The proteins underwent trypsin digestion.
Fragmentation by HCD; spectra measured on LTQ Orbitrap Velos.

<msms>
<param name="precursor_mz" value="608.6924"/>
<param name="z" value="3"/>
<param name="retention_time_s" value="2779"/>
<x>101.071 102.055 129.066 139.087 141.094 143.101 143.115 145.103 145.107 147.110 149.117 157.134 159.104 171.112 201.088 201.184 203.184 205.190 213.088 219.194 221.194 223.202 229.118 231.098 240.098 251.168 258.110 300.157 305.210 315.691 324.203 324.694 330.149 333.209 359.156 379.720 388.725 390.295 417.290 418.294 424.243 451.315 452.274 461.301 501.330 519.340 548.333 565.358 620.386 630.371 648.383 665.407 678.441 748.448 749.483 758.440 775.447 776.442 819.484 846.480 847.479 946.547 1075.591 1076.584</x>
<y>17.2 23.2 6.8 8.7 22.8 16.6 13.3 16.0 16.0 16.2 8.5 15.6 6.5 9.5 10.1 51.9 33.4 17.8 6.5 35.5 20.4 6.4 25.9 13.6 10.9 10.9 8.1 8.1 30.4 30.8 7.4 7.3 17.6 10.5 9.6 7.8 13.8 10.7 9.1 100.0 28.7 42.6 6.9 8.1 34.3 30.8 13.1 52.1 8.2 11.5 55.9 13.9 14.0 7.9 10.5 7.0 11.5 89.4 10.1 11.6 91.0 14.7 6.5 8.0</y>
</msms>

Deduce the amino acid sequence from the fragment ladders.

The neutral mass of the precursor (m/z 608.6924, 3+) is 1823.055 Da.

y-ion series, C-terminus onward, starting at 19.018 (water plus a proton):
y1 451.315: +432.297 = K(+304.21)
y2 565.358: +114.043 = N
y3 678.441: +113.083 = L/I
y4 749.483: +71.042 = A
Interval from the last y ion to the full peptide (MH+): 1074.58 = a gap (residues unknown)

The b series is read from the N-terminus and starts from a proton (1.007):
b1 418.294: +417.287 = L/I with the terminal +304.21
b2 519.340: +101.046 = T
b3 648.383: +129.043 = E
b4 776.442: +128.059 = Q
b5 847.479: +71.037 = A
b6 946.547: +99.068 = V
b7 1075.591: +129.044 = E

The sequence assigned to this spectrum is [+304.2054]-LTEQAVEAINK[+304.2054], and its computed mass is 1823.061 Da. The mass differences alone cannot distinguish L from I.

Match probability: 99%
Identified fragments: 101.071: Q immonium; 102.055: E immonium; 143.115: internal-AV-28; 171.112: internal-AV; 201.088: internal-EA; 213.088: internal-TE-18; 229.118: internal-VE; 231.098: internal-TE; 240.098: internal-EQ-18; 258.110: internal-EQ; 300.157: internal-AVE; 305.210: intact tag; 359.156: internal-TEQ; 418.294: b1; 451.315: y1; 501.330: b2-18; 519.340: b2; 548.333: y2-17; 565.358: y2; 620.386: a3; 630.371: b3-18; 648.383: b3; 678.441: y3; 748.448: a4; 749.483: y4; 776.442: b4; 819.484: a5; 847.479: b5; 946.547: b6; 1075.591: b7; 1076.584: b7 iso1